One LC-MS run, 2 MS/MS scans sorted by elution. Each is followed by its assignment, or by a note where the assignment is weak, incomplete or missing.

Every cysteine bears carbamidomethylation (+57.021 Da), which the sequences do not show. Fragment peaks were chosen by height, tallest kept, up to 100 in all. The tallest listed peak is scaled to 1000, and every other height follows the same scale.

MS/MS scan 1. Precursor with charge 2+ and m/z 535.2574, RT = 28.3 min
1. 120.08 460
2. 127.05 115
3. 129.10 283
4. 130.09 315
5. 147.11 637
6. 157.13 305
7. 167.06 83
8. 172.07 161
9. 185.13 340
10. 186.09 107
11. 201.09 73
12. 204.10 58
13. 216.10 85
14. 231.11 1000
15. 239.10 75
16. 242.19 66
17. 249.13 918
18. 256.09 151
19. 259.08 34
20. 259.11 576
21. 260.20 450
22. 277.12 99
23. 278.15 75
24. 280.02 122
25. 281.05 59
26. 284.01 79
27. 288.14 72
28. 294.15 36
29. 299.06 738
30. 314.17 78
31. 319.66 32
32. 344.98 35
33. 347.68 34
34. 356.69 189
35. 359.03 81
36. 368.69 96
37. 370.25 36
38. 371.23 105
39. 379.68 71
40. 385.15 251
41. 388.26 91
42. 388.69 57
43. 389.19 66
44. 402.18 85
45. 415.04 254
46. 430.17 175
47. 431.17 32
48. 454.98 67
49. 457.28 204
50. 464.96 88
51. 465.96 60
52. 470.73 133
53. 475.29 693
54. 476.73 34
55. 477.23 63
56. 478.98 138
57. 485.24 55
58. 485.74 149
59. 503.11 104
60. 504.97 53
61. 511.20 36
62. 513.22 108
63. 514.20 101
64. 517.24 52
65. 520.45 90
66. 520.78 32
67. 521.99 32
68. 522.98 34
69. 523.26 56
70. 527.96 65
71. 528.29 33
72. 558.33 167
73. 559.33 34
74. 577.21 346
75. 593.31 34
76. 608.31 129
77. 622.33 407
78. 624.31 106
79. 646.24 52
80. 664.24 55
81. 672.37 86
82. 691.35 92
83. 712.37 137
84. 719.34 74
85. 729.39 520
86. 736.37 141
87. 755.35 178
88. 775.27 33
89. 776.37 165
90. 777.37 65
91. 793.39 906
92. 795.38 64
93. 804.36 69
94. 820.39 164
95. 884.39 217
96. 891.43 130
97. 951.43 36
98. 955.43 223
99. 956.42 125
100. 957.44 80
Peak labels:
ion	m/z
y1+ +K	147.11
y2+ +L	260.20
y3+ +Q	388.26
y4+ +S	475.29
y5+ +M(ox)	622.33
y6+ +N	736.37
y6++	368.69
y7+ +G	793.39
y8++ +F	470.73
b2+ +EF	277.12
y1-H2O+	129.10
y1-NH3+	130.09
y2-H2O+	242.19
y3-H2O+	370.25
y3-NH3+	371.23
y4-H2O+	457.28
y5-CH4SO+	558.33
y6-CH4SO+	672.37
y6-NH3+	719.34
y7-CH4SO+	729.39
y7-NH3+	776.37
y7-NH3++	388.69
b2-H2O+	259.11
b4-H2O+	430.17
b5-H2O+	577.21
a2+	249.13
int GN	172.07
int SQ	216.10
imm. F	120.08
Likeliest peptide: EFGNM(ox)SQLK (confidence 0.99)
Calculated monoisotopic mass: 1068.4910 Da
Species: Homo sapiens
Neutral mass: 1068.500 Da
Probably mixed in: IAEM(ox)TTQMK/2 at m/z 534.76, with b2+ 185.13, y2+ 278.15, b3+ 314.17, y5+ 608.31, y6+ 755.35, y7+ 884.39, y8+ 955.43

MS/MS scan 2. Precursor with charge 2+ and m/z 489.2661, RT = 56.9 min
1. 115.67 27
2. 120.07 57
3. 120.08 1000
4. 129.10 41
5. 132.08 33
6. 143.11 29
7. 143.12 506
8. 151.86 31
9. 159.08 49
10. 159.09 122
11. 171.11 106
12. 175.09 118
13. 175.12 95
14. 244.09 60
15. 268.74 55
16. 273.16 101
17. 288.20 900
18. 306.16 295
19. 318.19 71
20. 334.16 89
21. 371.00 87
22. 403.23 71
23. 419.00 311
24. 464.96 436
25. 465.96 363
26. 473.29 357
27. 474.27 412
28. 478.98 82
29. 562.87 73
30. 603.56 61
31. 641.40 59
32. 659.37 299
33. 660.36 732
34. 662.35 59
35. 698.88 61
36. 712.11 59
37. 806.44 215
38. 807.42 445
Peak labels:
ion	m/z
y1+ +R	175.12
y2+ +I	288.20
y3+ +N(deam)	403.23
y4+ +A	474.27
y5+ +W	660.36
y6+ +F	807.42
b2+ +GL	171.11
b3+ +F	318.19
a2+	143.12
int FW-CO	306.16
int FW	334.16
imm. F	120.08
imm. W	159.09
Likeliest peptide: GLFWAN(deam)IR (confidence 0.50); or GLFWAN(deam)LR (confidence 0.50)
Neutral mass: 976.518 Da

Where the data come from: Source organism: Homo sapiens. Protein digestion was performed with trypsin. Method used for fragmentation: HCD.